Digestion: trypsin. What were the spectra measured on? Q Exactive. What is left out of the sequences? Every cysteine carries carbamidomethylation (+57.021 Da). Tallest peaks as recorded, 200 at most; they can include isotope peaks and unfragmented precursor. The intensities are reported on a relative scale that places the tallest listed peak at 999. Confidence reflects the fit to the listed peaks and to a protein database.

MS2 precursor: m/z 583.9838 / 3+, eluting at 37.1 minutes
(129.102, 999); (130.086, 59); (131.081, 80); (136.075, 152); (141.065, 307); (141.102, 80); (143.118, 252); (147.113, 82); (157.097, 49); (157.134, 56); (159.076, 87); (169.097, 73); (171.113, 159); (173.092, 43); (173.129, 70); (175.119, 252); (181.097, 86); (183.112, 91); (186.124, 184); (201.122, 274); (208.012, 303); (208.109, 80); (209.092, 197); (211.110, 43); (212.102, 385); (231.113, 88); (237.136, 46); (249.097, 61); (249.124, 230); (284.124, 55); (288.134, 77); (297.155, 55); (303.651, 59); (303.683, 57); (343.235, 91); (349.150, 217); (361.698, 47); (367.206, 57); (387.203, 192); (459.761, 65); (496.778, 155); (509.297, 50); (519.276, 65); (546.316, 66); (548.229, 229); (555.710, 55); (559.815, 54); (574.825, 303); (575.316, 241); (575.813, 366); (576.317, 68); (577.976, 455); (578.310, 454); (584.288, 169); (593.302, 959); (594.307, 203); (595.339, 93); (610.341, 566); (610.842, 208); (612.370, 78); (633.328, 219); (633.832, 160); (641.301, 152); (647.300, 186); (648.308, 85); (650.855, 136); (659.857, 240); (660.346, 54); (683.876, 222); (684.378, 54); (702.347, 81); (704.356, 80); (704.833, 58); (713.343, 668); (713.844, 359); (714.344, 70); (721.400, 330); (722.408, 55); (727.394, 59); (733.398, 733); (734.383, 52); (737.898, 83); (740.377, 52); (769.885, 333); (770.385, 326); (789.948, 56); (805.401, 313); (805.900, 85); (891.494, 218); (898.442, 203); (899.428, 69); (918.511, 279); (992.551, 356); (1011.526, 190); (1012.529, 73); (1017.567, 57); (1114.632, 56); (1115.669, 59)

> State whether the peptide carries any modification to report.
No, none.

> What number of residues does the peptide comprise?
Length: 17 residues.

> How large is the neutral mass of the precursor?
A neutral mass of 1748.930 Da follows from (m/z − 1.00728) × 3.

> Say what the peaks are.
y1+ +R = 175.12 | y5+ = 593.30 | y6+ +K = 721.40 | y8+ +GI = 891.49 | y9+ +T = 992.55 | y9++ = 496.78 | y10++ +V = 546.32 | y11++ +G = 574.83 | y12++ +A = 610.34 | y13++ +F = 683.88 | y14++ +S = 727.39 | b3+ +QPA = 297.16 | b2-H2O+ = 208.11 | b2-NH3+ = 209.09 | b7-H2O+ = 641.30 | b8-H2O+ = 740.38 | b10-H2O+ = 898.44 | b10-NH3+ = 899.43 | b11-H2O+ = 1011.53 | parent-H2O+++ = 577.98 | imm(Y) = 136.08 | parent-H2O+++ 13C = 578.31 | y5+ 13C = 594.31 | y12++ 13C = 610.84 | y13++ 13C = 684.38 | y6+ 13C = 722.41 | b11-H2O+ 13C = 1012.53

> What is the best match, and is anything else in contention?
1. QPASFAGVTGIKPTYGR - 99%

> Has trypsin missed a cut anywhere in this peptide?
There are none.